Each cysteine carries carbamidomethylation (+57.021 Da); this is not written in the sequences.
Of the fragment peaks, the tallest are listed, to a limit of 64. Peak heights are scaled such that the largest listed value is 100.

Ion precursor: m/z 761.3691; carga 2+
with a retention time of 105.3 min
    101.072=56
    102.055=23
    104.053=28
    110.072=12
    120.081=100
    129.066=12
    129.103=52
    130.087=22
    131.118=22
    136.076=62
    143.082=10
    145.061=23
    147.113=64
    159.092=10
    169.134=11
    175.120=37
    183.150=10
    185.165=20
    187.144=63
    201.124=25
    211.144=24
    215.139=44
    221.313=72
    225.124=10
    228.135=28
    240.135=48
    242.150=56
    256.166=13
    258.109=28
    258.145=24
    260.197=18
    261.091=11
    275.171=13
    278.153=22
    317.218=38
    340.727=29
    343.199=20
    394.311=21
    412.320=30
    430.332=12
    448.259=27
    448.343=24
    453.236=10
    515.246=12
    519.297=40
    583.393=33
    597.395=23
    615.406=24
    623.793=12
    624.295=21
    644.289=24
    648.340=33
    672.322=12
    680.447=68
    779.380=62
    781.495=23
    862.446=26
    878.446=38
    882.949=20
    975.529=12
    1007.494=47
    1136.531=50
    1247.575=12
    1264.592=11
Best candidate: (carb)-TLQEEVMEAMGIK
Conf.: firm
Elemental formula: C63H108N16O23S2 | Calculated mass: 1520.7215 Da | Share of listed intensity explained: 41% | From protein: Large ribosomal subunit protein uL24m (MRPL24, Q96A35) | Location: 193-205 | Species: Homo sapiens | Residues whose order the peaks leave open: none
Peaks accounted for: 147.11 (y1) | 779.38 (y7) | 101.07 (Imm-Q) | 129.10 (y1-18) | 1136.53 (y10) | 240.14 (b2-18) | 1007.49 (y9) | 519.30 (y5) | 317.22 (y3) | 878.45 (y8) | 648.34 (y6) | 104.05 (Imm-M) | 448.26 (y4) | 644.29 (b5) | 258.15 (b2) | 102.06 (Imm-E) | 145.06 (b1) | 130.09 (y1-17) | 260.20 (y2) | 623.79 (y11-18(2+)) | 1247.58 (y11-17) | 515.25 (b4) | 1264.59 (y11)

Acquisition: Sample species: Homo sapiens. Sample details: material: kidney tissue; method: LC-MS/MS, Q Exactive HF. Proteins were subjected to digestion with trypsin. The spectra were recorded with HCD fragmentation.